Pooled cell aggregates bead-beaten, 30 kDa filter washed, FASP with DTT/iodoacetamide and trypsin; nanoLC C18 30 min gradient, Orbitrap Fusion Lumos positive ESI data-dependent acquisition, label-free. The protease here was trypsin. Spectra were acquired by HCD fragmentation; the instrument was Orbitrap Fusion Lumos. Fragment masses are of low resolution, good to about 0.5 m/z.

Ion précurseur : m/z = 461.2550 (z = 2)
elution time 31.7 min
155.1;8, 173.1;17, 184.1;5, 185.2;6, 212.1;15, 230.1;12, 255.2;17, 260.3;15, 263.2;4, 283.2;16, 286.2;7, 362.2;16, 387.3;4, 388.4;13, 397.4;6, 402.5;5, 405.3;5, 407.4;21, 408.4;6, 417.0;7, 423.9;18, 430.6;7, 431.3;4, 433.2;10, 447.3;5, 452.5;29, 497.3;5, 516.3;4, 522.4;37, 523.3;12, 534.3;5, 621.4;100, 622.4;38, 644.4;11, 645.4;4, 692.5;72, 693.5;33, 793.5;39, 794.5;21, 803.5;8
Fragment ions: 212.1 (b3-H2O), 230.1 (b3), 260.3 (y2), 283.2 (b4-H2O), 388.4 (y7-H2O(2+)), 397.4 (y7(2+)), 407.4 (y3), 408.4 (y3 M+1), 423.9 (y8-H2O(2+)), 452.5 (precursor-H2O(2+)), 497.3 (b6-H2O), 522.4 (y4), 523.3 (y4 M+1), 621.4 (y5), 622.4 (y5 M+1), 644.4 (b7-H2O), 692.5 (y6), 693.5 (y6 M+1), 793.5 (y7), 794.5 (y7 M+1)
Ranked matches:
1. GATAVDFIK (confidence 99%)
Modifications: none
Calculated mass: 920.4967 Da
Bonds covered: 6 of 8
Neutral mass: 920.495 Da
Residues the ladder does not order: G1-A2, I8-K9